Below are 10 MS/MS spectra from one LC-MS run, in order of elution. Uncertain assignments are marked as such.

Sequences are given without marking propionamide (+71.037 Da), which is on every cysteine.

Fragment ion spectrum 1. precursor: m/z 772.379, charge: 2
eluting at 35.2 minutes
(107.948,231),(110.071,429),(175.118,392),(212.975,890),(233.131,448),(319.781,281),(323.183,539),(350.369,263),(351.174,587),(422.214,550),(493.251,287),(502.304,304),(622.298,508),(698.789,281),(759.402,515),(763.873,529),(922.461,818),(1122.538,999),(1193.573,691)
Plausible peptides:
1) VGGHAAEYGAEALE[Methyl]R (0.75)
2) VGGHAAEYGAE[Methyl]ALER (0.10)
The fragments leave the site open.
Interpreted peaks (best match):
(107.948,231) = unknown,(110.071,429) = imm(H),(175.118,392) = y_1,(212.975,890) = unknown,(233.131,448) = unknown,(319.781,281) = unknown,(323.183,539) = a_4,(350.369,263) = unknown,(351.174,587) = b_4,(422.214,550) = b_5,(493.251,287) = b_6,(502.304,304) = y_4,(622.298,508) = b_7,(698.789,281) = unknown,(759.402,515) = y_7,(763.873,529) = parent-NH3(2+),(922.461,818) = y_8,(1122.538,999) = y_10,(1193.573,691) = y_11

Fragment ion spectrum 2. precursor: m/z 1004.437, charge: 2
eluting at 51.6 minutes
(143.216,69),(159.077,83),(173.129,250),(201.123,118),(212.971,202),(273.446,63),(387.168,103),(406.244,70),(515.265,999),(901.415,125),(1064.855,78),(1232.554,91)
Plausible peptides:
1) TVEN[Deamidated]GSDALM[Oxidation]NLDDPPCK selected as M+1 (0.50)
Interpreted peaks:
(143.216,69) = unknown,(159.077,83) = unknown,(173.129,250) = a_2,(201.123,118) = b_2,(212.971,202) = unknown,(273.446,63) = unknown,(387.168,103) = unknown,(406.244,70) = unknown,(515.265,999) = y_4,(901.415,125) = unknown,(1064.855,78) = unknown,(1232.554,91) = y_10

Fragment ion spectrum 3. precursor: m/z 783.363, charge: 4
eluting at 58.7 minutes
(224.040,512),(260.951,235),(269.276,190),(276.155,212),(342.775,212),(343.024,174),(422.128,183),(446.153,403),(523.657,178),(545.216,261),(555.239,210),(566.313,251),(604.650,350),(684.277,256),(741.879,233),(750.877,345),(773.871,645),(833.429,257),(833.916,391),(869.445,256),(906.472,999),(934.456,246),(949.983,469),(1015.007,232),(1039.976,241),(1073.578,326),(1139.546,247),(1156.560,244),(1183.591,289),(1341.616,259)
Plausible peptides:
1) DSDQVAQGDGEESPAAEEQLLGEQIKEEK selected as M+1 (0.60)
Interpreted peaks:
(224.040,512) = unknown,(260.951,235) = unknown,(269.276,190) = unknown,(276.155,212) = y_2,(342.775,212) = unknown,(343.024,174) = unknown,(422.128,183) = unknown,(446.153,403) = b_4,(523.657,178) = unknown,(545.216,261) = b_5,(555.239,210) = unknown,(566.313,251) = unknown,(604.650,350) = y_16(3+),(684.277,256) = unknown,(741.879,233) = unknown,(750.877,345) = unknown,(773.871,645) = unknown,(833.429,257) = unknown,(833.916,391) = unknown,(869.445,256) = unknown,(906.472,999) = y_16(2+),(934.456,246) = unknown,(949.983,469) = y_17(2+),(1015.007,232) = unknown,(1039.976,241) = unknown,(1073.578,326) = y_9,(1139.546,247) = unknown,(1156.560,244) = y_21-NH3(2+),(1183.591,289) = unknown,(1341.616,259) = unknown

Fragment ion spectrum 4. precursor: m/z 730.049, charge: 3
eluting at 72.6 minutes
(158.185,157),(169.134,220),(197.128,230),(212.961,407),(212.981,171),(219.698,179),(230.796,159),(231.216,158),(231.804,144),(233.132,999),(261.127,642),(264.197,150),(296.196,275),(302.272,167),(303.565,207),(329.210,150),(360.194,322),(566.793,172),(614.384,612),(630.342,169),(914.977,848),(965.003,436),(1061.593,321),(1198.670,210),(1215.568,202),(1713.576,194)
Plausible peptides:
1) M[Oxidation]LVSSEDVLHSW[Trp->Kynurenin]AVPSLGLK (0.35)
Interpreted peaks:
(158.185,157) = unknown,(169.134,220) = unknown,(197.128,230) = b_2-CH4SO,(212.961,407) = unknown,(212.981,171) = unknown,(219.698,179) = unknown,(230.796,159) = unknown,(231.216,158) = unknown,(231.804,144) = unknown,(233.132,999) = a_2,(261.127,642) = b_2,(264.197,150) = unknown,(296.196,275) = b_3-CH4SO,(302.272,167) = unknown,(303.565,207) = unknown,(329.210,150) = unknown,(360.194,322) = b_3,(566.793,172) = unknown,(614.384,612) = y_6,(630.342,169) = unknown,(914.977,848) = y_17(2+),(965.003,436) = unknown,(1061.593,321) = y_10,(1198.670,210) = y_11,(1215.568,202) = unknown,(1713.576,194) = unknown

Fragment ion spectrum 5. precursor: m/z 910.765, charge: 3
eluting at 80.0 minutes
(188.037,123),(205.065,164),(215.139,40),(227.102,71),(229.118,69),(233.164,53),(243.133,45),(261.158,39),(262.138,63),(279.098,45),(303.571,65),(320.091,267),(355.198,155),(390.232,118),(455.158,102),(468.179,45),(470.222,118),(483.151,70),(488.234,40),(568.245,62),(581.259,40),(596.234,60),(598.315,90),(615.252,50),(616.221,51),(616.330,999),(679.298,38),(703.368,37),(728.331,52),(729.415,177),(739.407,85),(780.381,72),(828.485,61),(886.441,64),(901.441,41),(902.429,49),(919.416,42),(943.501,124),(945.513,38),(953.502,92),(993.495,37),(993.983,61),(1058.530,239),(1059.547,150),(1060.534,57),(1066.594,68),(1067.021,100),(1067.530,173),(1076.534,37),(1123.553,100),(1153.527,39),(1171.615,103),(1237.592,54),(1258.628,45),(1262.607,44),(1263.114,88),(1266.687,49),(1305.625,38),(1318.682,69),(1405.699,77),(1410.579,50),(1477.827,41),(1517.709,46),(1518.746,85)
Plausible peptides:
1) GM[Oxidation]DYLFSQHDLSFLDDVIPEKDK selected as M+2 (0.99)
Backbone bonds with an ion: 15 of 22
Source protein: Electrogenic sodium bicarbonate cotransporter 1 (SLC4A4, Q9GL77)
Residues: 989-1011
Interpreted peaks:
(188.037,123) = unknown,(205.065,164) = b_2,(215.139,40) = unknown,(227.102,71) = internal PE,(229.118,69) = internal DL,(233.164,53) = internal LF-CO,(243.133,45) = unknown,(261.158,39) = internal LF,(262.138,63) = y_2,(279.098,45) = internal DY,(303.571,65) = unknown,(320.091,267) = b_3,(355.198,155) = internal PEK,(390.232,118) = y_3,(455.158,102) = a_4,(468.179,45) = internal SQHD,(470.222,118) = internal PEKD,(483.151,70) = b_4,(488.234,40) = unknown,(568.245,62) = a_5,(581.259,40) = unknown,(596.234,60) = b_5,(598.315,90) = y_5-H2O,(615.252,50) = unknown,(616.221,51) = unknown,(616.330,999) = y_5,(679.298,38) = unknown,(703.368,37) = y_12(2+),(728.331,52) = unknown,(729.415,177) = y_6,(739.407,85) = unknown,(780.381,72) = unknown,(828.485,61) = y_7,(886.441,64) = unknown,(901.441,41) = unknown,(902.429,49) = unknown,(919.416,42) = unknown,(943.501,124) = y_8,(945.513,38) = unknown,(953.502,92) = unknown,(993.495,37) = y_17(2+),(993.983,61) = unknown,(1058.530,239) = y_9,(1059.547,150) = unknown,(1060.534,57) = unknown,(1066.594,68) = unknown,(1067.021,100) = y_18(2+),(1067.530,173) = y_18(2+) iso1,(1076.534,37) = unknown,(1123.553,100) = y_19(2+),(1153.527,39) = unknown,(1171.615,103) = y_10,(1237.592,54) = unknown,(1258.628,45) = unknown,(1262.607,44) = y_21(2+),(1263.114,88) = y_21(2+) iso1,(1266.687,49) = unknown,(1305.625,38) = unknown,(1318.682,69) = y_11,(1405.699,77) = y_12,(1410.579,50) = b_12,(1477.827,41) = unknown,(1517.709,46) = unknown,(1518.746,85) = unknown

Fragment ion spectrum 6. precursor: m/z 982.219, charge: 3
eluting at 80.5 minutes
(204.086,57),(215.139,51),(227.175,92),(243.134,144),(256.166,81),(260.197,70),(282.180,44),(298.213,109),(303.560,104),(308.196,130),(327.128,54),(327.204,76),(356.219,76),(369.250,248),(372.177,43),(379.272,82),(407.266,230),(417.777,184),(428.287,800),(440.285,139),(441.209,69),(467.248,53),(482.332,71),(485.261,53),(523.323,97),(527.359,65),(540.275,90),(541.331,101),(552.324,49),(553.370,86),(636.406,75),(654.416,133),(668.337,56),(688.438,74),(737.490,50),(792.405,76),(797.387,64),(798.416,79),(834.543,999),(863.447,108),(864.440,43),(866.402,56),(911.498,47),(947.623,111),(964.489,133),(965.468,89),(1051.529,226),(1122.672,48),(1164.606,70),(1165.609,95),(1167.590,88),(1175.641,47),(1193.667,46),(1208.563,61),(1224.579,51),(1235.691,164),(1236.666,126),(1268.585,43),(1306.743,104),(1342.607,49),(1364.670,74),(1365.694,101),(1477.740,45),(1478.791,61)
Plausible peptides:
1) LIAALATPSQQVQESVANCLPPLVPAIK selected as M+2 (0.98)
Backbone bonds with an ion: 14 of 27
Source protein: Stalled ribosome sensor GCN1 (GCN1, A0A3Q1N191)
Residues: 1358-1385
Interpreted peaks:
(204.086,57) = unknown,(215.139,51) = unknown,(227.175,92) = b_2,(243.134,144) = unknown,(256.166,81) = internal IAA,(260.197,70) = y_2,(282.180,44) = internal PAI,(298.213,109) = b_3,(303.560,104) = unknown,(308.196,130) = internal LPP,(327.128,54) = unknown,(327.204,76) = internal AALA,(356.219,76) = unknown,(369.250,248) = b_4,(372.177,43) = unknown,(379.272,82) = unknown,(407.266,230) = internal PPLV,(417.777,184) = y_8(2+),(428.287,800) = y_4,(440.285,139) = unknown,(441.209,69) = internal PSQQ,(467.248,53) = unknown,(482.332,71) = b_5,(485.261,53) = unknown,(523.323,97) = unknown,(527.359,65) = y_5,(540.275,90) = internal PSQQV,(541.331,101) = unknown,(552.324,49) = unknown,(553.370,86) = b_6,(636.406,75) = b_7-H2O,(654.416,133) = b_7,(668.337,56) = internal PSQQVQ,(688.438,74) = unknown,(737.490,50) = y_7,(792.405,76) = unknown,(797.387,64) = unknown,(798.416,79) = unknown,(834.543,999) = y_8,(863.447,108) = unknown,(864.440,43) = unknown,(866.402,56) = unknown,(911.498,47) = unknown,(947.623,111) = y_9,(964.489,133) = unknown,(965.468,89) = unknown,(1051.529,226) = unknown,(1122.672,48) = unknown,(1164.606,70) = unknown,(1165.609,95) = unknown,(1167.590,88) = unknown,(1175.641,47) = unknown,(1193.667,46) = b_12,(1208.563,61) = unknown,(1224.579,51) = unknown,(1235.691,164) = unknown,(1236.666,126) = unknown,(1268.585,43) = unknown,(1306.743,104) = y_12,(1342.607,49) = unknown,(1364.670,74) = unknown,(1365.694,101) = unknown,(1477.740,45) = unknown,(1478.791,61) = unknown

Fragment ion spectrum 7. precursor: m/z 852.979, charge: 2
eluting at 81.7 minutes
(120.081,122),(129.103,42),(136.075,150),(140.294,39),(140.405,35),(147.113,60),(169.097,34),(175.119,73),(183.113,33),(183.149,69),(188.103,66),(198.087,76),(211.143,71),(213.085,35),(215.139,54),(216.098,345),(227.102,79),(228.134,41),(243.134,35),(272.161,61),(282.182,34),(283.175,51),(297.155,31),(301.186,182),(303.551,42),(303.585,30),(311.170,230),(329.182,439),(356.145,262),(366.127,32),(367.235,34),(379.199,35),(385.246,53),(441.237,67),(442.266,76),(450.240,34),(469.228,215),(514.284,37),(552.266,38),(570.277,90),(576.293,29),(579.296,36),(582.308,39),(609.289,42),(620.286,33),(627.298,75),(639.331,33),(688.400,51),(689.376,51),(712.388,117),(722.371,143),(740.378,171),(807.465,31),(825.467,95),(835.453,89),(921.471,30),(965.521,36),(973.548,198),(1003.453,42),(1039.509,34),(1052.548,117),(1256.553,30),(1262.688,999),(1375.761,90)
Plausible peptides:
1) NTLLPLSLYIQSWR selected as M+1 (0.99)
Backbone bonds with an ion: 8 of 13
Source protein: NADH dehydrogenase (ubiquinone) complex I, assembly factor 6 (NDUFAF6, A7YVD7)
Residues: 317-330
Interpreted peaks:
(120.081,122) = unknown,(129.103,42) = unknown,(136.075,150) = imm(Y),(140.294,39) = unknown,(140.405,35) = unknown,(147.113,60) = unknown,(169.097,34) = unknown,(175.119,73) = y_1,(183.113,33) = unknown,(183.149,69) = internal LP-CO,(188.103,66) = a_2,(198.087,76) = b_2-H2O,(211.143,71) = internal LP,(213.085,35) = unknown,(215.139,54) = internal TL,(216.098,345) = b_2,(227.102,79) = unknown,(228.134,41) = unknown,(243.134,35) = unknown,(272.161,61) = unknown,(282.182,34) = unknown,(283.175,51) = unknown,(297.155,31) = unknown,(301.186,182) = a_3,(303.551,42) = unknown,(303.585,30) = unknown,(311.170,230) = b_3-H2O,(329.182,439) = b_3,(356.145,262) = unknown,(366.127,32) = unknown,(367.235,34) = unknown,(379.199,35) = unknown,(385.246,53) = unknown,(441.237,67) = unknown,(442.266,76) = b_4,(450.240,34) = unknown,(469.228,215) = unknown,(514.284,37) = unknown,(552.266,38) = unknown,(570.277,90) = unknown,(576.293,29) = y_4,(579.296,36) = unknown,(582.308,39) = unknown,(609.289,42) = unknown,(620.286,33) = unknown,(627.298,75) = unknown,(639.331,33) = unknown,(688.400,51) = unknown,(689.376,51) = y_5,(712.388,117) = unknown,(722.371,143) = unknown,(740.378,171) = unknown,(807.465,31) = unknown,(825.467,95) = unknown,(835.453,89) = unknown,(921.471,30) = unknown,(965.521,36) = y_7,(973.548,198) = unknown,(1003.453,42) = unknown,(1039.509,34) = unknown,(1052.548,117) = y_8,(1256.553,30) = unknown,(1262.688,999) = y_10,(1375.761,90) = y_11

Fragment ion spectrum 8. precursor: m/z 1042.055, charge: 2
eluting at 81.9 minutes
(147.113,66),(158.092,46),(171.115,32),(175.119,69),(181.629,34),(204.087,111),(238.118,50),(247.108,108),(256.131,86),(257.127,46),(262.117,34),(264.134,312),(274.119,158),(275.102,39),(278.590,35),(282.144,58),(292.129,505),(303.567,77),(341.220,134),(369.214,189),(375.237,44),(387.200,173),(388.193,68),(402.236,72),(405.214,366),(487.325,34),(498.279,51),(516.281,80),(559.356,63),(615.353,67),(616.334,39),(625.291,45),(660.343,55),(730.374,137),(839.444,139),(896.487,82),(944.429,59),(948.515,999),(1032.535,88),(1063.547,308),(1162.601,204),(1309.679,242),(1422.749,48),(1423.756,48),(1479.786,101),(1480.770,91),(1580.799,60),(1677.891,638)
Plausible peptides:
1) QYIPTGLFVDPYELASLR selected as M+1 (0.99)
Backbone bonds with an ion: 11 of 17
Source protein: Phosphatidylinositol-glycan biosynthesis class X protein (PIGX, A0AAA9TVV6)
Residues: 83-100
Interpreted peaks:
(147.113,66) = unknown,(158.092,46) = y_1-NH3,(171.115,32) = internal GL,(175.119,69) = y_1,(181.629,34) = unknown,(204.087,111) = unknown,(238.118,50) = internal PTG-H2O,(247.108,108) = unknown,(256.131,86) = internal PTG,(257.127,46) = unknown,(262.117,34) = unknown,(264.134,312) = a_2,(274.119,158) = b_2-H2O,(275.102,39) = b_2-NH3,(278.590,35) = unknown,(282.144,58) = unknown,(292.129,505) = b_2,(303.567,77) = unknown,(341.220,134) = unknown,(369.214,189) = internal IPTG,(375.237,44) = y_3,(387.200,173) = b_3-H2O,(388.193,68) = b_3-NH3,(402.236,72) = unknown,(405.214,366) = b_3,(487.325,34) = unknown,(498.279,51) = unknown,(516.281,80) = internal PTGLF,(559.356,63) = y_5,(615.353,67) = internal PTGLFV,(616.334,39) = unknown,(625.291,45) = unknown,(660.343,55) = b_6,(730.374,137) = unknown,(839.444,139) = y_15(2+),(896.487,82) = unknown,(944.429,59) = unknown,(948.515,999) = y_8,(1032.535,88) = parent-H2O(2+),(1063.547,308) = y_9,(1162.601,204) = y_10,(1309.679,242) = y_11,(1422.749,48) = y_12,(1423.756,48) = y_12 iso1,(1479.786,101) = y_13,(1480.770,91) = unknown,(1580.799,60) = unknown,(1677.891,638) = y_15

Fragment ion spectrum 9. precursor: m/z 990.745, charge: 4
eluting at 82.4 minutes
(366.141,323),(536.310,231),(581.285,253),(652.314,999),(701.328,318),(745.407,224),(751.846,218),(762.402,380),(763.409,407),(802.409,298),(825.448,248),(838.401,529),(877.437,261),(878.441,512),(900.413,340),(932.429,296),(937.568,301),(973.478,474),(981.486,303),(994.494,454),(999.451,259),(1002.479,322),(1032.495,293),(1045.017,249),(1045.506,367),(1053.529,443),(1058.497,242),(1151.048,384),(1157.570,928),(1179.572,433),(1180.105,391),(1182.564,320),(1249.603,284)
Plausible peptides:
1) WKGENVATTEVADTVGLVDFVEEVNVYGVSVPGHEGR selected as M+1 (0.60)
Interpreted peaks:
(366.141,323) = unknown,(536.310,231) = unknown,(581.285,253) = unknown,(652.314,999) = y_6,(701.328,318) = b_13(2+),(745.407,224) = unknown,(751.846,218) = b_14(2+),(762.402,380) = unknown,(763.409,407) = unknown,(802.409,298) = unknown,(825.448,248) = unknown,(838.401,529) = y_8,(877.437,261) = b_17-H2O(2+),(878.441,512) = unknown,(900.413,340) = unknown,(932.429,296) = unknown,(937.568,301) = unknown,(973.478,474) = unknown,(981.486,303) = unknown,(994.494,454) = y_10,(999.451,259) = unknown,(1002.479,322) = unknown,(1032.495,293) = unknown,(1045.017,249) = y_19(2+),(1045.506,367) = unknown,(1053.529,443) = unknown,(1058.497,242) = b_20-NH3(2+),(1151.048,384) = y_21(2+),(1157.570,928) = y_11,(1179.572,433) = y_22(2+),(1180.105,391) = unknown,(1182.564,320) = unknown,(1249.603,284) = unknown

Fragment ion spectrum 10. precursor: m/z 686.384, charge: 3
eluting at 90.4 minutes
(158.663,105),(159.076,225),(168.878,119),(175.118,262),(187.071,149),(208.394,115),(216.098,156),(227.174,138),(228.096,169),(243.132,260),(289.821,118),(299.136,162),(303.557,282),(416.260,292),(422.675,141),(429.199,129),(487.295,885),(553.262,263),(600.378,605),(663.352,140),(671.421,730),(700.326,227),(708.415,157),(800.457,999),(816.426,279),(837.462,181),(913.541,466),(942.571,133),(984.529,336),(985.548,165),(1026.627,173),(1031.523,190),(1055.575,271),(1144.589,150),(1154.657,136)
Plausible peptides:
1) N[Deamidated]ALGNVFVSQLLEALAQLR (0.90)
Backbone bonds with an ion: 10 of 18
Source protein: Enoyl-CoA hydratase domain-containing protein 2, mitochondrial (ECHDC2, Q2TBT3)
Residues: 58-76
Interpreted peaks:
(158.663,105) = unknown,(159.076,225) = a_2,(168.878,119) = unknown,(175.118,262) = y_1,(187.071,149) = b_2,(208.394,115) = unknown,(216.098,156) = internal SQ,(227.174,138) = internal LL,(228.096,169) = unknown,(243.132,260) = internal LE,(289.821,118) = unknown,(299.136,162) = unknown,(303.557,282) = unknown,(416.260,292) = y_3,(422.675,141) = unknown,(429.199,129) = unknown,(487.295,885) = y_4,(553.262,263) = b_6-NH3,(600.378,605) = y_5,(663.352,140) = unknown,(671.421,730) = y_6,(700.326,227) = b_7-NH3,(708.415,157) = unknown,(800.457,999) = y_7,(816.426,279) = b_8,(837.462,181) = unknown,(913.541,466) = y_8,(942.571,133) = unknown,(984.529,336) = unknown,(985.548,165) = unknown,(1026.627,173) = y_9,(1031.523,190) = b_10,(1055.575,271) = unknown,(1144.589,150) = b_11,(1154.657,136) = unknown

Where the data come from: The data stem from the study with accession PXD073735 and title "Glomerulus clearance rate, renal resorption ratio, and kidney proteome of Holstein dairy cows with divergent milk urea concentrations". Origin (species): Bos taurus. Digestion of the proteins employed trypsin. The instrument used was Q Exactive HF.